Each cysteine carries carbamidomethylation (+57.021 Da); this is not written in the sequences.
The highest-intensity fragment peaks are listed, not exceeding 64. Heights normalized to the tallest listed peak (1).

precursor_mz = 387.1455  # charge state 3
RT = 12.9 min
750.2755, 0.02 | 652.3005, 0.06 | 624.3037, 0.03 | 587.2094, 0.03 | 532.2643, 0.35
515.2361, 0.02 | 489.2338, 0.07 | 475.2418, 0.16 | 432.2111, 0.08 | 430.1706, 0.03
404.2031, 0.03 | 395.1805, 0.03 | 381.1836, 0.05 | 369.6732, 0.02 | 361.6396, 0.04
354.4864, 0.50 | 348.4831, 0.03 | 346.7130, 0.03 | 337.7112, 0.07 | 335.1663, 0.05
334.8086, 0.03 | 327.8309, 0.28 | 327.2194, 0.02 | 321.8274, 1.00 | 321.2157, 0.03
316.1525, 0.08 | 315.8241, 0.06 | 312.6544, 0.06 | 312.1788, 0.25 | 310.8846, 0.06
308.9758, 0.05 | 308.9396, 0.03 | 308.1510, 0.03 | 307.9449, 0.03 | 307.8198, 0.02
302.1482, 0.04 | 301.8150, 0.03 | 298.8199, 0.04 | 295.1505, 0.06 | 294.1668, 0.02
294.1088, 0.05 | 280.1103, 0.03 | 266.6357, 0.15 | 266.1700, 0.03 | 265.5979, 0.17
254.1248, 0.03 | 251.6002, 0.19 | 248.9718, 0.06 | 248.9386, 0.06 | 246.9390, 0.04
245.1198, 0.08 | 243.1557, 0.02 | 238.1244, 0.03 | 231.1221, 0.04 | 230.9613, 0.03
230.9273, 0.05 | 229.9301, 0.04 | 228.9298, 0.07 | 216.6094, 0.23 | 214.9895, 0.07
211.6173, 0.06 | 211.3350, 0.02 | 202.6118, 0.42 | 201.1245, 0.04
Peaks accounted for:
- y2+ +HR, 312.1788
- y3+ +Y, 475.2418
- y3++, 238.1244
- y4+ +G, 532.2643
- y4++, 266.6357
- y5++ +H, 335.1663
- y2-H2O+, 294.1668
- y2-NH3+, 295.1505
- y4-NH3+, 515.2361
- y5-NH3+, 652.3005
- y6-H3PO4++, 369.6732
- b4-H3PO4++, 265.5979
- b5-H3PO4+, 587.2094
- b5-H3PO4++, 294.1088
- b6-H3PO4+, 750.2755
- precursor-H3PO4+++, 354.4864
Peptide candidates:
1. S[+79.9663]RS[+79.9663]HGYHR, very high
PTMs: phosphorylation on S1 and phosphorylation on S3 | Molecular formula: C41H64N18O18P2 | Calculated monoisotopic mass: 1158.4121 Da | Bond coverage: 4 of 7 | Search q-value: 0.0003 | From protein: E3 ubiquitin-protein ligase RBBP6 (RBBP6, Q7Z6E9) | Location: 748-755 | Protein's organism: Homo sapiens | Order taken from the database: S1-S3, H7-R8

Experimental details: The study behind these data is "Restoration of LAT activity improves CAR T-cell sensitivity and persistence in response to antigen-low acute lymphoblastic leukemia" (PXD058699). This sample is of Homo sapiens origin. The sample: strain: Jurkat (CD22BBz CAR clone) co-incubated with NALM6; material: cells; time: 15 min co-incubation; extract: phosphopeptides (TiO2 and Fe-NTA enrichment); fraction: high pH fraction 11. The protein sample was treated with trypsin for digestion. The mass spectrometer used was Q Exactive HF-X, with HCD as the fragmentation method.